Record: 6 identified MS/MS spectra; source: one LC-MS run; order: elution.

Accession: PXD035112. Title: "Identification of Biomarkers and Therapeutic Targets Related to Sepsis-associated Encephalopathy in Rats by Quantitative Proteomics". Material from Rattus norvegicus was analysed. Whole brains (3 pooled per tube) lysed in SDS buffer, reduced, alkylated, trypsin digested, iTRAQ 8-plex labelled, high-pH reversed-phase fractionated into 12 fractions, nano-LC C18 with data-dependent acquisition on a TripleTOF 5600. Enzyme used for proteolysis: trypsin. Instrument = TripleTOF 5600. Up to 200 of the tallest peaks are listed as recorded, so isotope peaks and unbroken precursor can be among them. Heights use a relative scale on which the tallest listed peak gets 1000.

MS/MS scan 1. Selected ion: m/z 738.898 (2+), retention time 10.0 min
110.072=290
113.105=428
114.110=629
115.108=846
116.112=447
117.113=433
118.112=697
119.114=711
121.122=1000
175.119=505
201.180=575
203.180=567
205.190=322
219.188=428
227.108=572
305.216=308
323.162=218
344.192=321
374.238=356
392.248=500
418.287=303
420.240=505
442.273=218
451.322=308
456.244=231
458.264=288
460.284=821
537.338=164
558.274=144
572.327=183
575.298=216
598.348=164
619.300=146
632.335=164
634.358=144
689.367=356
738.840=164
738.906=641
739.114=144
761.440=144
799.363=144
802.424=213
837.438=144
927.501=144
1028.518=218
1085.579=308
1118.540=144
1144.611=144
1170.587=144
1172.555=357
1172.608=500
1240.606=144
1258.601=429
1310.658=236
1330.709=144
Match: (itraq8)-SGPELGGDATIR (confidence 99%)
Calculated monoisotopic mass: 1475.7887 Da | Explained intensity: 49% | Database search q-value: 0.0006 | Measured neutral mass: 1475.781 Da
Fragment assignments:
  175.119 y1
  460.284 y4
  632.335 y6
  689.367 y7
  1028.518 y10
  1085.579 y11
  392.248 b1
  442.273 y4-H2O
  738.906 precursor²⁺
  305.216 whole tag
  113.105 tag reporter
  114.110 tag reporter
  115.108 tag reporter
  116.112 tag reporter
  117.113 tag reporter
  118.112 tag reporter
  119.114 tag reporter
  121.122 tag reporter

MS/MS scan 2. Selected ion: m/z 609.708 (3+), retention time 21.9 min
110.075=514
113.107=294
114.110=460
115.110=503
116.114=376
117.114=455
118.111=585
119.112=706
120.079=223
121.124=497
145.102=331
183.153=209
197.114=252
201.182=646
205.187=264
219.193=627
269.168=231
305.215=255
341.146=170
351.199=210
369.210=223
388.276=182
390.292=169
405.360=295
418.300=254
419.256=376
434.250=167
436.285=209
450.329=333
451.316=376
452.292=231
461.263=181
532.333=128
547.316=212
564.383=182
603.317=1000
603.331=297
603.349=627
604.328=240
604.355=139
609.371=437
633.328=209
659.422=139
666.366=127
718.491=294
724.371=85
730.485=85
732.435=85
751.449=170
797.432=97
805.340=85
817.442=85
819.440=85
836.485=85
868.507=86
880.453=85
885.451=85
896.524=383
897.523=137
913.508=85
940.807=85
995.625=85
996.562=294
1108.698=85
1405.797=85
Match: (itraq8)-NQGPPVVLGPIK(itraq8) (confidence 90%)
Calculated monoisotopic mass: 1826.1239 Da | Explained intensity: 30% | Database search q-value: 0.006 | Measured neutral mass: 1826.102 Da
Fragment assignments:
  451.316 y1
  718.491 y4
  419.256 b1
  547.316 b2
  996.562 b7
  305.215 whole tag
  113.107 tag reporter
  114.110 tag reporter
  115.110 tag reporter
  116.114 tag reporter
  117.114 tag reporter
  118.111 tag reporter
  119.112 tag reporter

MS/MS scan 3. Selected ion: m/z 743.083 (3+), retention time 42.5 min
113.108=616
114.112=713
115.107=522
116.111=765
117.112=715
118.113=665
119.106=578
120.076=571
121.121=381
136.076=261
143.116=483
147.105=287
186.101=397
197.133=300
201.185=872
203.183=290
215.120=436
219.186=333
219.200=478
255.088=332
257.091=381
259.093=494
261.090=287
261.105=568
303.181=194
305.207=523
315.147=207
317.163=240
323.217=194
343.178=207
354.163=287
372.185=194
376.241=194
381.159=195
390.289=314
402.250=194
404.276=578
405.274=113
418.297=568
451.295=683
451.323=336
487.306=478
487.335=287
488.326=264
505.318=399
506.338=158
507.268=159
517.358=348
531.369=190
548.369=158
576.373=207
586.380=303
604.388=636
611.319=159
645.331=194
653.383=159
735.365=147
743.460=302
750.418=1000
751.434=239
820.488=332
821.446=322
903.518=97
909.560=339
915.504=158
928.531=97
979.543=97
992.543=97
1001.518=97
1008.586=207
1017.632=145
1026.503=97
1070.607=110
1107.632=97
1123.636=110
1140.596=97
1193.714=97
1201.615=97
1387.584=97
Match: (itraq8)-LSVFSAVDSPVAPSDK(itraq8) (confidence 90%)
Calculated monoisotopic mass: 2226.2357 Da | Explained intensity: 34% | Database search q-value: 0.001 | Measured neutral mass: 2226.227 Da
Fragment assignments:
  451.323 y1
  653.383 y3
  750.418 y4
  418.297 b1
  604.388 b3
  1008.586 b7
  1123.636 b8
  903.518 y6-NH3
  1201.615 y9-H2O
  586.380 b3-H2O
  820.488 b5-H2O
  113.108 tag reporter
  114.112 tag reporter
  115.107 tag reporter
  116.111 tag reporter
  117.112 tag reporter
  118.113 tag reporter
  119.106 tag reporter
  121.121 tag reporter

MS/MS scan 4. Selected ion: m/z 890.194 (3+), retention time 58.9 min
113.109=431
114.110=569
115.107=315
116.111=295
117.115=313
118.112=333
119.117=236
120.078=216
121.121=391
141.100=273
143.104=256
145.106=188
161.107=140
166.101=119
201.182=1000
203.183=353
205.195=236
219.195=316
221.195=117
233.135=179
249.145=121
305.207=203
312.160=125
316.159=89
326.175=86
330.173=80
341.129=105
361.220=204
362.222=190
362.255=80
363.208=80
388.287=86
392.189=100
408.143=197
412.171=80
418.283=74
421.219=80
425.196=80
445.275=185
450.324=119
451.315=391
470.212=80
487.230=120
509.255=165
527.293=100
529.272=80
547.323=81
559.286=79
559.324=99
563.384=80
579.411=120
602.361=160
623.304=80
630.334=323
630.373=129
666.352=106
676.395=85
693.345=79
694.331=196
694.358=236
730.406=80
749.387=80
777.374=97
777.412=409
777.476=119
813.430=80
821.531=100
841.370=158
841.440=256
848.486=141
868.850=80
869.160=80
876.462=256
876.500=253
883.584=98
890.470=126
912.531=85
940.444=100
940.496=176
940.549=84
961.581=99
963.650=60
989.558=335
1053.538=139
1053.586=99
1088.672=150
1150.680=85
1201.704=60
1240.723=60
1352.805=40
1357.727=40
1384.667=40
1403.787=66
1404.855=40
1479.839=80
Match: (itraq8)-GM(ox)GGAFVLVLYDEIK(itraq8)K(itraq8) (confidence 90%)
Calculated monoisotopic mass: 2667.5438 Da | Explained intensity: 31% | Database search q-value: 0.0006 | Measured neutral mass: 2667.560 Da
Fragment assignments:
  451.315 y1
  563.384 y4²⁺
  694.358 b5
  841.440 b6
  940.496 b7
  1053.586 b8
  445.275 b2-CH4SO
  559.324 b4-CH4SO
  876.500 b7-CH4SO
  1479.839 b12-CH4SO
  813.430 a6
  113.109 tag reporter
  114.110 tag reporter
  115.107 tag reporter
  116.111 tag reporter
  117.115 tag reporter
  118.112 tag reporter
  119.117 tag reporter
  121.121 tag reporter

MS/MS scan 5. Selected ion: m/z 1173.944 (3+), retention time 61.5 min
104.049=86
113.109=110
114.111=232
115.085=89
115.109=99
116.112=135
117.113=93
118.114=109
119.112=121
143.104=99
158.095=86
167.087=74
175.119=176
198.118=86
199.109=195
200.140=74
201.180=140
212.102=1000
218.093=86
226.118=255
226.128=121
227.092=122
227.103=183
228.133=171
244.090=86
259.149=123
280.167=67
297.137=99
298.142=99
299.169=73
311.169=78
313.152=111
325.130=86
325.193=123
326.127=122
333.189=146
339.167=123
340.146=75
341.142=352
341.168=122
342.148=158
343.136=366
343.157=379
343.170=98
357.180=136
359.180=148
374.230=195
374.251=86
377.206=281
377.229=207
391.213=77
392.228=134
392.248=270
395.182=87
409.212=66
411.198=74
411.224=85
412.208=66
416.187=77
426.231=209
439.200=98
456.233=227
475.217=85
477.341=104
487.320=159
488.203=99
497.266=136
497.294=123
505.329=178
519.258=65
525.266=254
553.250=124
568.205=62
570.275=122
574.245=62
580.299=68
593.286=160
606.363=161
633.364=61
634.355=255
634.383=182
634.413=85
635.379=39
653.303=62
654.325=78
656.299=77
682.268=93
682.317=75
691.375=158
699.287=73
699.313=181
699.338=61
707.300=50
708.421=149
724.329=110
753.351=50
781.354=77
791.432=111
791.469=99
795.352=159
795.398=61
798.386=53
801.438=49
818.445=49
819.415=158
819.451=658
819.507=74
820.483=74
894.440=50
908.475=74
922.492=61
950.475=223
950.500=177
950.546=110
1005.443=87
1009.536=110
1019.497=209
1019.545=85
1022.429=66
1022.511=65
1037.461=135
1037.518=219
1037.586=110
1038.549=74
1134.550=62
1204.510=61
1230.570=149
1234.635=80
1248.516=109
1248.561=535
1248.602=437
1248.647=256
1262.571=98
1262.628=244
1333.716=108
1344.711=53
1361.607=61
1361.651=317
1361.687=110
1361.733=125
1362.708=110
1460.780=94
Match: (itraq8)-SLEGQMSPQVPNMLNEVIPENLAMTDTTR (confidence 90%)
Calculated monoisotopic mass: 3518.7362 Da | Explained intensity: 30% | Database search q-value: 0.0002 | Measured neutral mass: 3518.810 Da
Fragment assignments:
  175.119 y1
  593.286 y5
  724.329 y6
  795.352 y7
  1022.511 y9
  1248.602 y11
  795.398 y14²⁺
  392.248 b1
  505.329 b2
  634.383 b3
  819.451 b5
  950.500 b6
  1037.518 b7
  1262.628 b9
  1361.687 b10
  158.095 y1-NH3
  475.217 y4-NH3
  707.300 y6-NH3
  1230.570 y11-H2O
  487.320 b2-H2O
  801.438 b5-H2O
  1019.497 b7-H2O
  477.341 a2
  922.492 a6
  1234.635 a9
  1333.716 a10
  299.169 int NLA
  311.169 int VPN
  313.152 int SPQ
  525.266 int PENLA
  699.313 int PNMLNE
  113.109 tag reporter
  114.111 tag reporter
  115.109 tag reporter
  116.112 tag reporter
  117.113 tag reporter
  118.114 tag reporter
  119.112 tag reporter

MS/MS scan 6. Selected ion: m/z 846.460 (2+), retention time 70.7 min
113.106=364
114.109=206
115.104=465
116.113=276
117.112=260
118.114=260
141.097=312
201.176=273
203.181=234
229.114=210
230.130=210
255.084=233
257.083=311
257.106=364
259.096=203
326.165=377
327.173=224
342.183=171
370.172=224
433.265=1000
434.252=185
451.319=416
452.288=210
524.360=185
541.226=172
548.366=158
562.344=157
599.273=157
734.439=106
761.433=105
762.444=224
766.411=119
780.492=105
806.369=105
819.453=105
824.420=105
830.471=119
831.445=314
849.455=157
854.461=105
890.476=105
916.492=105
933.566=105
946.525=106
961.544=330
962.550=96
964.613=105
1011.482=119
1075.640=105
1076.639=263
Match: (itraq8)-QAQNPDEGPK(itraq8) (confidence 99%)
Calculated monoisotopic mass: 1690.9100 Da | Explained intensity: 37% | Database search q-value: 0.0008 | Measured neutral mass: 1690.905 Da
Fragment assignments:
  451.319 y1
  548.366 y2
  734.439 y4
  849.455 y5
  946.525 y6
  433.265 b1
  831.445 y5-H2O
  113.106 tag reporter
  114.109 tag reporter
  115.104 tag reporter
  116.113 tag reporter
  117.112 tag reporter
  118.114 tag reporter